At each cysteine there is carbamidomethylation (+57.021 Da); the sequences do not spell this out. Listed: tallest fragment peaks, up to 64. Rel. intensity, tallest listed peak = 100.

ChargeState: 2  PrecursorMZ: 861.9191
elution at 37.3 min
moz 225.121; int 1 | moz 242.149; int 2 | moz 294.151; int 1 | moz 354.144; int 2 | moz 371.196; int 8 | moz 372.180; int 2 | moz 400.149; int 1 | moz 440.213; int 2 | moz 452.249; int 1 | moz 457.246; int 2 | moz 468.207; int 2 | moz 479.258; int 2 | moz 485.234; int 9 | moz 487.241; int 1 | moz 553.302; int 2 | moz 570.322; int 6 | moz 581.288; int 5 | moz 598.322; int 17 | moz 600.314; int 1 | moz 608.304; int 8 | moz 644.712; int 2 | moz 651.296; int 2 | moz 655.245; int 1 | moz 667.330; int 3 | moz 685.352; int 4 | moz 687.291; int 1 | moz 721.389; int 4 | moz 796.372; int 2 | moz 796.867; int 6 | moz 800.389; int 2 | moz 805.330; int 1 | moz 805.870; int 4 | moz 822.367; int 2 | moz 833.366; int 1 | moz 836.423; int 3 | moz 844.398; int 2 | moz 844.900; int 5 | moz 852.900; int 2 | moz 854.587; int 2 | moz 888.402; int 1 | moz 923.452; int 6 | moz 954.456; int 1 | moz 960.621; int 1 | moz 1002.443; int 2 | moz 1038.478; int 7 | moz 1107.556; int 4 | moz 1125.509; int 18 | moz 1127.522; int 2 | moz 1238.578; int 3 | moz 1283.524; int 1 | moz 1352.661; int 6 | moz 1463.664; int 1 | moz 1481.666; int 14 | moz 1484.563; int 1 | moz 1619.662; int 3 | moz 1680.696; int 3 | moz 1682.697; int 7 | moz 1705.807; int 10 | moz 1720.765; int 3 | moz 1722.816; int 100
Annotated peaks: b_2-NH3 = 225.121, b_2 = 242.149, b_3 = 371.196, b_4-NH3 = 468.207, y_4 = 479.258, b_4 = 485.234, a_5 = 570.322, b_5-NH3 = 581.288, b_5 = 598.322, y_5 = 608.304, b_6-H2O = 667.330, b_6 = 685.352, y_6 = 721.389, y_14-H2O²⁺ = 796.372, y_14-NH3²⁺ = 796.867, b_7 = 800.389, y_7 = 836.423, p-H2O²⁺ = 852.900, y_8 = 923.452, b_9 = 1002.443, y_9 = 1038.478, y_10 = 1125.509, y_11 = 1238.578, y_13-H2O = 1463.664, y_13 = 1481.666, p = 1722.816
Plausible peptides: {"IQENLSDSDIENAFK": "99%"}
Formula: C73H115N19O29
Monoisotopic mass: 1721.8108 Da
Mass error: +7.4 ppm
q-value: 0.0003
Protein match: Calcineurin-like phosphoesterase (SAMN05444388_102505, A0A1M5JGP1)
Peptide ends: one end was not made by the enzyme

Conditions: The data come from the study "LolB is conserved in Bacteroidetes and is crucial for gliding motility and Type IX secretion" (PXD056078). Taxonomy: Flavobacterium johnsoniae. The digesting enzyme was trypsin. The data come from timsTOF Pro.